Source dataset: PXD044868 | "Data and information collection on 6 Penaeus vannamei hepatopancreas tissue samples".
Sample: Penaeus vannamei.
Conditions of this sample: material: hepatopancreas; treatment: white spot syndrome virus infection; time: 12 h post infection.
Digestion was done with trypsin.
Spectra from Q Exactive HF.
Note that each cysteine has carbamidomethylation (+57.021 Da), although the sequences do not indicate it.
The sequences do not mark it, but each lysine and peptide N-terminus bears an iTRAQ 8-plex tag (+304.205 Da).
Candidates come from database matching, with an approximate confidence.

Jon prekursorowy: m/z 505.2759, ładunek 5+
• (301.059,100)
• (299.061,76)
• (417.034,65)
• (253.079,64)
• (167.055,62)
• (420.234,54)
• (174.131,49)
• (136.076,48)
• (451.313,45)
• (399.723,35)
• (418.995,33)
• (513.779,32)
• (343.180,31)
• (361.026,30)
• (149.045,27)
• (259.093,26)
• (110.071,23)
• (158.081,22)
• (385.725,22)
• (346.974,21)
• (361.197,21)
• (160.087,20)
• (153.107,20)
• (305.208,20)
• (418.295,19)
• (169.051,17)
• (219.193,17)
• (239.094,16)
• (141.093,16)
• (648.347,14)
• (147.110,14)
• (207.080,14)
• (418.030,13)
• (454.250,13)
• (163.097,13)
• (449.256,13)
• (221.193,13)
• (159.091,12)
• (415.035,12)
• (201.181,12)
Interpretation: HENIVELLEAYHFDGK
Posterior probability: 0.90
Formula: C101[13C]14H176N28[15N]2O33
Calculated monoisotopic mass: 2521.3426 Da
Bonds covered: 7 of 15
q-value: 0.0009
Protein match: Putative serine/threonine-protein kinase 10 isoform X1 (C7M84_021465, A0A423S9N9)
Position in protein: 89-104
Peaks accounted for: imm(Y) 136.076; y(1) 451.313; b(4)²⁺ 399.723; b(6)²⁺ 513.779; b(3)²⁺ 343.180; imm(H) 110.071; y(4)²⁺ 385.725; y(5)²⁺ 454.250; b(5)²⁺ 449.256